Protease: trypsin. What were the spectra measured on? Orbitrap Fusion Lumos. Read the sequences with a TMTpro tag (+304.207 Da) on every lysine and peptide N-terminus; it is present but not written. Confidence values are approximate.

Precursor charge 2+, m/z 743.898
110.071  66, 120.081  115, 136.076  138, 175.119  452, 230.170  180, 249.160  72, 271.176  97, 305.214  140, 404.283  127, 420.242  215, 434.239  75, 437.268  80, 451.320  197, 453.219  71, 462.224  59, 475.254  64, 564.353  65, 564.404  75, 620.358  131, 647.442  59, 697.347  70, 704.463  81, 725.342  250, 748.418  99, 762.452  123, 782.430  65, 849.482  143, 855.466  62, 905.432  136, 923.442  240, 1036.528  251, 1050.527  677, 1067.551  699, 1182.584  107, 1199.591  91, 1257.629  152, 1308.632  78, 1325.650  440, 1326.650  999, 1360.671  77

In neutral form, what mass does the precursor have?
A neutral mass of 1485.781 Da follows from (m/z − 1.00728) × 2.

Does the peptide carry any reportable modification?
Yes, record dioxidation on W2.

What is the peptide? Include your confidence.
DW[+31.9898]SPTLYIR
Conf.: 90%

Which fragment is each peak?
imm. Y	136.08
y(1)	175.12
y(2)-NH3	271.18
whole tag	305.21
b(1)	420.24
y(3)-NH3	434.24
internal PTLY	475.25
y(4)	564.35
a(3)	697.35
b(3)	725.34
y(6)	762.45
y(7)	849.48
b(5)-H2O	905.43
b(5)	923.44
b(6)	1036.53
y(8)-NH3	1050.53
y(8)	1067.55
b(7)	1199.59

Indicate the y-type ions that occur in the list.
y1, y4, y6, y7 and y8.

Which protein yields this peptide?
Glycerol-3-phosphate dehydrogenase, mitochondrial (Gpd2, Q64521), residues 474 to 482.

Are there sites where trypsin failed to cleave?
No site was missed.

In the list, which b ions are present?
b1, b3, b5, b6 and b7.